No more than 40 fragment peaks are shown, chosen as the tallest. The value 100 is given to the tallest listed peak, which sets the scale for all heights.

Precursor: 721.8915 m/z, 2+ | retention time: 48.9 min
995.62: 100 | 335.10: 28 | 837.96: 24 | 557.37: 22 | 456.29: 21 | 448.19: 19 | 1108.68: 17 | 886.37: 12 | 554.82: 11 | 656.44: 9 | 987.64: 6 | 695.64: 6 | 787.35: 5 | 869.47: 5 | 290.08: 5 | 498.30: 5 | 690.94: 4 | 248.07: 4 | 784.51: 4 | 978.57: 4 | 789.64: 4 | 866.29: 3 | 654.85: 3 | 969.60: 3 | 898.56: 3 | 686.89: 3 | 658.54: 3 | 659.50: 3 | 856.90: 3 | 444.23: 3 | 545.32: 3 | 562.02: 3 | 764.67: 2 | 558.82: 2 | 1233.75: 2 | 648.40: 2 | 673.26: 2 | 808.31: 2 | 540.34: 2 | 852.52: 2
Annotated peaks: y4 at 456.29 | y5 +T at 557.37 | y6 +V at 656.44 | y7 +Q at 784.51 | y8 +N at 898.56 | y9 +P at 995.62 | y9++ at 498.30 | y10 +L at 1108.68 | y10++ at 554.82 | b2 +[Carbamidomethyl]-YN at 335.10 | b3 +L at 448.19 | b4 +P at 545.32 | b6 +NQ at 787.35 | b7 +V at 886.37 | b8 +T at 987.64 | y5-NH3 at 540.34 | y9-NH3 at 978.57 | b7-NH3 at 869.47 | b8-H2O at 969.60
Assignment: [Carbamidomethyl]-YNLPNQVTPLAR (confidence 0.70)
Observed mass: 1441.768 Da

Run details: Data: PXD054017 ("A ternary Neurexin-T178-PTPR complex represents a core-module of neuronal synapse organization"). The study covers Mus musculus and Rattus norvegicus. Experimental condition: material: brain membrane fraction; treatment: affinity purification with anti-RTN4R; method: Orbitrap Elite, CID top10. Proteolysis: trypsin. The fragment scans are low resolution (about ±0.5 m/z).